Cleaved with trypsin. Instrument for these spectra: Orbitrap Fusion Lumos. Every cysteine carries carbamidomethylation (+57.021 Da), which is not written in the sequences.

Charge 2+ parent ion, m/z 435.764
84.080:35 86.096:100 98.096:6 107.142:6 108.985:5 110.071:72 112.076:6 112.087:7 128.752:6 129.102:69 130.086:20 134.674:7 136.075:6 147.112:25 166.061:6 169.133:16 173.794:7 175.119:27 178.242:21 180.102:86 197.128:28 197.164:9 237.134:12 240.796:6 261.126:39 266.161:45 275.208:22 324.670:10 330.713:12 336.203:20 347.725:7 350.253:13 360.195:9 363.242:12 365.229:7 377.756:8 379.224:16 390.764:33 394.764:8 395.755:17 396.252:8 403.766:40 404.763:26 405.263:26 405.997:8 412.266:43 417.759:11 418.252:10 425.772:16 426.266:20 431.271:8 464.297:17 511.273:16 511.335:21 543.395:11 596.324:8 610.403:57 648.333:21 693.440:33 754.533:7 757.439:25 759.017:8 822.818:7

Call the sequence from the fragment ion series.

Given a precursor m/z of 435.764 and a charge of 2+, the neutral mass equals 869.513 Da.

y series, read from the C-terminus, starting from water plus a proton (19.018):
y1 147.112: +128.094 = K
y2 275.208: +128.096 = K
y3 412.266: +137.058 = H
y4 511.335: +99.069 = V
y5 610.403: +99.068 = V
y6 757.439: +147.036 = M(+15.99)
What is left from the last y ion to MH+: 113.08 = L/I

b ions read from the N-terminal end; the starting point is a proton (1.007):
b2 261.126: +260.119 = a gap, perhaps L/I + M(+15.99), or P + Y
b3 360.195: +99.069 = V
b5 596.324: +236.129 = a gap, perhaps H + V
From the final b ion to the full peptide (MH+, water subtracted): 256.19 = maybe K + K

The spectrum matches LM(ox)VVHKK, whose calculated mass is 869.516 Da. These steps cannot tell L from I.

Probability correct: 99%
Fragment assignments: {"immonium K-NH3": 84.08, "immonium L/I": 86.10, "immonium H": 110.07, "y1-H2O": 129.10, "y1-NH3": 130.09, "y1": 147.11, "b2-CH4SO": 197.13, "b2": 261.13, "y2": 275.21, "internal VVH": 336.20, "b3": 360.20, "internal VHK": 365.23, "y6++": 379.22, "parent-CH4SO++": 403.77, "y3": 412.27, "internal VVHK": 464.30, "y4": 511.34, "b5": 596.32, "y5": 610.40, "y6-CH4SO": 693.44, "y6": 757.44}